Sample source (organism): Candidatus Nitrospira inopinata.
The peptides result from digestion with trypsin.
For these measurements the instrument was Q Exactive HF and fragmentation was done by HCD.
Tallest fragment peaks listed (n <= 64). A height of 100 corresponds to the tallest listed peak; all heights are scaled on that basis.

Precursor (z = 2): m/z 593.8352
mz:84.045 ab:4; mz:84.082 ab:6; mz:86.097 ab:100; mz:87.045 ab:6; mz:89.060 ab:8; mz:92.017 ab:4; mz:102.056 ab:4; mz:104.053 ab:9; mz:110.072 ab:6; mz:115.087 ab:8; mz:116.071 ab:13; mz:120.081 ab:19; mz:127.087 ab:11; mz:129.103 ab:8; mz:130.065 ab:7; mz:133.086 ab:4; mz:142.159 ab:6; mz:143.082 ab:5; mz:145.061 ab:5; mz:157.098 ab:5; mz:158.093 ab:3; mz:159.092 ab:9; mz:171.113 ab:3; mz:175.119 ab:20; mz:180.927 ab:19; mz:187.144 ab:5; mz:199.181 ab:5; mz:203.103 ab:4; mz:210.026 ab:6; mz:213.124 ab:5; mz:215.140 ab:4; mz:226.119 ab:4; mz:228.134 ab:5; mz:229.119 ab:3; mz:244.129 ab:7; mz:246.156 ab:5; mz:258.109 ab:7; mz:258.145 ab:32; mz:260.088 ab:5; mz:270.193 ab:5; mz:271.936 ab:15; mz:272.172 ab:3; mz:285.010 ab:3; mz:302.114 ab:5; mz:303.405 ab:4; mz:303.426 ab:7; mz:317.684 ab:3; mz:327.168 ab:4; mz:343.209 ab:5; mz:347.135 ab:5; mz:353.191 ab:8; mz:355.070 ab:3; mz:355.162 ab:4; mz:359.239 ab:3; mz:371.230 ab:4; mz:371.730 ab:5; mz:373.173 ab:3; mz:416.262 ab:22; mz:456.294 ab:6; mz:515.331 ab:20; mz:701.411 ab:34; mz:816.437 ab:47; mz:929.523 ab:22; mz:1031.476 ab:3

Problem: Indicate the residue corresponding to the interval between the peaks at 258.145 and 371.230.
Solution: The gap amounts to 113.085; the matching residue is leucine or isoleucine (L/I) at residue mass 113.084.

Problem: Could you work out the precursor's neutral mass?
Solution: Mass (neutral) 1185.656 Da, computed as (m/z − 1.00728) × 2.

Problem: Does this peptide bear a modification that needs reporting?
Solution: None to report.

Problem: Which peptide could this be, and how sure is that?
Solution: SGLLDWVGLAR (0.99)

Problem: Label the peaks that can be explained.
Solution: y1 (175.119); y2 (246.156); y3 (359.239); y4 (416.262); y5 (515.331); y6 (701.411); y7 (816.437); y8 (929.523); b2 (145.061); b3 (258.145); b4 (371.230); y1-NH3 (158.093); internal-VG-CO (129.103); internal-VG (157.098); internal-GL (171.113); internal-LD (229.119); internal-DW (302.114); imm(L/I) (86.097); imm(W) (159.092)

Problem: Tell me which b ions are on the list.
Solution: b2, b3 and b4.